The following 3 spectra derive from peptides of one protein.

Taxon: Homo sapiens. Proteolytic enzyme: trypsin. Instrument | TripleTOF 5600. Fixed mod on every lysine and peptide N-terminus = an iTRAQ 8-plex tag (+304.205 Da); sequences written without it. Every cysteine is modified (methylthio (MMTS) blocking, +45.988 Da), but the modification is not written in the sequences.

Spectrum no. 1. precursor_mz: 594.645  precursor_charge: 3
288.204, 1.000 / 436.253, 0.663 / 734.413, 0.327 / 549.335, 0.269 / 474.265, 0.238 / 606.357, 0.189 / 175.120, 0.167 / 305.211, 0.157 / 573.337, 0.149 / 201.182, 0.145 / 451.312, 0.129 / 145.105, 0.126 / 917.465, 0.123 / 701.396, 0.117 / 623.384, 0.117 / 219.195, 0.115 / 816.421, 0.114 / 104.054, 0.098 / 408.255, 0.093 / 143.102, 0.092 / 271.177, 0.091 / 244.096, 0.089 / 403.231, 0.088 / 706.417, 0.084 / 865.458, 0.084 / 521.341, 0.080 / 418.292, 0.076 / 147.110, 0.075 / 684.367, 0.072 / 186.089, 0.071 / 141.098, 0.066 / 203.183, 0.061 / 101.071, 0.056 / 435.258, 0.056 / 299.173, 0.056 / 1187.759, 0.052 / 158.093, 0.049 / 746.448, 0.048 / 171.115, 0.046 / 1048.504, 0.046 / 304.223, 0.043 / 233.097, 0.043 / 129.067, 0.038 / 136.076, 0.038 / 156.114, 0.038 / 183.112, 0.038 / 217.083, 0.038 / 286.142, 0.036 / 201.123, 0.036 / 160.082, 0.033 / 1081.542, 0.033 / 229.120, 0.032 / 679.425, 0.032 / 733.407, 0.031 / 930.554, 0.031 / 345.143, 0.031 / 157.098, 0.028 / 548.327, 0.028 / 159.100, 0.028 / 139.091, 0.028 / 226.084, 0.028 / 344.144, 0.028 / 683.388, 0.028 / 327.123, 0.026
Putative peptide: MLGQMTDQVADLR
Est. probability: 0.99
Annotated peaks: y2 at 288.204; b1 at 436.253; b4 at 734.413; b2 at 549.335; y4 at 474.265; b3 at 606.357; y1 at 175.120; whole tag at 305.211; y5 at 573.337; y8 at 917.465; y6 at 701.396; y7 at 816.421; immonium M at 104.054; a1 at 408.255; y2-NH3 at 271.177; y3 at 403.231; a4 at 706.417; b5 at 865.458; a2 at 521.341; y6-NH3 at 684.367; internal-GQ at 186.089; immonium Q at 101.071; internal-LGQ at 299.173; y1-NH3 at 158.093; internal-LG at 171.115; y9 at 1048.504; internal-MT at 233.097; internal-TD at 217.083; internal-VAD at 286.142; b7 at 1081.542; y4-NH3^2+ at 229.120; internal-TDQ at 345.143; y6-H2O at 683.388

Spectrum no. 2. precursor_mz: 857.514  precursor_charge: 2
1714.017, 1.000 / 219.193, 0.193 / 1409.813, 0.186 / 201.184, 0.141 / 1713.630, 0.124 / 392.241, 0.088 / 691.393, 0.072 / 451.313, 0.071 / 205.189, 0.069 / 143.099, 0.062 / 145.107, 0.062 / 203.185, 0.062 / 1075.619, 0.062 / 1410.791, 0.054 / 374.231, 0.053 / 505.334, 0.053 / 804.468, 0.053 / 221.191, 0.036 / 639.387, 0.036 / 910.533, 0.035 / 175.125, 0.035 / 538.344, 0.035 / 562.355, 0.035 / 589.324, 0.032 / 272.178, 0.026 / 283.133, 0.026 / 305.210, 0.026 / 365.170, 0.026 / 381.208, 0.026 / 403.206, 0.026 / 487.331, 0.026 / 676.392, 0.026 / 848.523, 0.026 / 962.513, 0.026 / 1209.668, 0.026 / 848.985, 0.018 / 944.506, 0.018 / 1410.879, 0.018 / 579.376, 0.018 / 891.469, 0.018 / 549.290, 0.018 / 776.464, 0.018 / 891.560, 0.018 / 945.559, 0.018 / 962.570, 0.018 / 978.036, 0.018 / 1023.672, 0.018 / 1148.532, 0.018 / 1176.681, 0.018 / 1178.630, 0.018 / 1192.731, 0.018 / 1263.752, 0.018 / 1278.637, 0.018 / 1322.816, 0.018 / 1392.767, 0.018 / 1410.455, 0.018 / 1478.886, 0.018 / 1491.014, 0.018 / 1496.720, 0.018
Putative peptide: SLGEISALTSK
Est. probability: 0.99
Annotated peaks: b1 at 392.241; b4 at 691.393; y1 at 451.313; b8 at 1075.619; b2 at 505.334; b5 at 804.468; y3 at 639.387; y6 at 910.533; y2 at 538.344; b3 at 562.355; whole tag at 305.210; precursor-H2O^2+ at 848.523; y9 at 1209.668; precursor-NH3^2+ at 848.985; b9 at 1176.681

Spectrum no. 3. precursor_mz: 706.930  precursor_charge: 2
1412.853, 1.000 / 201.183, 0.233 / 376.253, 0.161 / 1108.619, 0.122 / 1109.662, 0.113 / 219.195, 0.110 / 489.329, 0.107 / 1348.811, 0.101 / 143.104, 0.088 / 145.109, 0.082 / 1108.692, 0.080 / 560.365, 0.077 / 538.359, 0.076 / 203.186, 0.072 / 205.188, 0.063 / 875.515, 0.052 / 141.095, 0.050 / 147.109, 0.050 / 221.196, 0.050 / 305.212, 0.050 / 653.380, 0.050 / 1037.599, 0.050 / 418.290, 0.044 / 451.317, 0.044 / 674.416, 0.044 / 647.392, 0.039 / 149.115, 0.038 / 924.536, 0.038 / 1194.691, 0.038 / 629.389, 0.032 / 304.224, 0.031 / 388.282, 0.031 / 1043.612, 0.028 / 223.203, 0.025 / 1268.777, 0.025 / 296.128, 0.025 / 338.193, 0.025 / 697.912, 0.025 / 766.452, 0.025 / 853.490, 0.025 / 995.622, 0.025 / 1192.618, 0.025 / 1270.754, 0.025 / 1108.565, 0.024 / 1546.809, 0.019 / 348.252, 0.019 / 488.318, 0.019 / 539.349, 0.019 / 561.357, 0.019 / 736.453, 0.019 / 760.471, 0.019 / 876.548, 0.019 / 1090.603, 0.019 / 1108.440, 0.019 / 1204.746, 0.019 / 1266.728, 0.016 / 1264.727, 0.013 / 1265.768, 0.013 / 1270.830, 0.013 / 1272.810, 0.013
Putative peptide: ALASIDSK
Est. probability: 0.99
Annotated peaks: precursor at 1412.853; b1 at 376.253; b2 at 489.329; b3 at 560.365; y2 at 538.359; b6 at 875.515; whole tag at 305.212; y3 at 653.380; y7 at 1037.599; y1 at 451.317; b4 at 647.392; y6 at 924.536; b4-H2O at 629.389; y4 at 766.452; y5 at 853.490; a1 at 348.252

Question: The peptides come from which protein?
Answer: Vinculin (VCL, P18206).

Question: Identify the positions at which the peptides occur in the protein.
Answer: ALASIDSK (269-276), MLGQMTDQVADLR (327-339), SLGEISALTSK (434-444).

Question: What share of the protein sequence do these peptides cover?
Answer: Covered: 32 of 1134 residues = 3%.